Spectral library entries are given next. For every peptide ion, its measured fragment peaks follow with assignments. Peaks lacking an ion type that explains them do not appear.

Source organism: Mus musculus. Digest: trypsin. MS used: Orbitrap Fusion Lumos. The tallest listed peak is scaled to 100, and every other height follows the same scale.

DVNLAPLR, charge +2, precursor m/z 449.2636
141.104	4	int AP-CO
169.098	8	int AP
175.120	26	y1
183.151	10	int PL-CO
187.109	100	a2
200.140	15	int NL-CO
211.145	7	int PL
215.104	21	b2
228.135	7	int NL
271.179	4	y2-NH3
282.184	4	int LAP
299.172	5	int NLA
329.149	10	b3
368.231	30	y3-NH3
385.257	32	y3
439.267	4	y4-NH3
456.296	43	y4
569.378	21	y5
666.398	13	y6-NH3
683.423	44	y6
Confidence: near certain, 98%

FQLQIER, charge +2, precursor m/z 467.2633
101.071	4	imm Q
102.055	3	imm E
112.088	2	imm R-NH3
120.081	100	imm F
158.093	5	y1-NH3
175.120	24	y1
214.156	3	int QL-CO
215.141	1	int IE-CO
225.124	3	int IE-H2O
242.150	11	int QL
243.134	2	int IE
259.109	5	b2-NH3
264.152	1	y4-H2O^2
276.136	8	b2
287.137	4	y2-NH3
304.162	4	y2
355.234	2	int LQI
370.208	1	int QLQ
384.725	2	y6-H2O^2
400.220	3	y3-NH3
417.246	7	y3
527.297	2	y4-H2O
528.280	6	y4-NH3
545.304	12	y4
641.361	1	y5-NH3
658.391	38	y5
769.424	12	y6-NH3
786.452	6	y6
Confidence: near certain, 99%

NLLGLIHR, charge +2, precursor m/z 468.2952
110.072	41	imm H
158.093	7	y1-NH3
175.120	48	y1
200.140	100	a2
228.136	20	b2
295.154	17	y2-NH3
312.181	14	y2
341.223	7	b3
408.236	5	y3-NH3
425.262	16	y3
538.356	8	y4
578.344	6	y5-NH3
595.370	74	y5
691.420	5	y6-NH3
708.454	68	y6
Confidence: near certain, 99%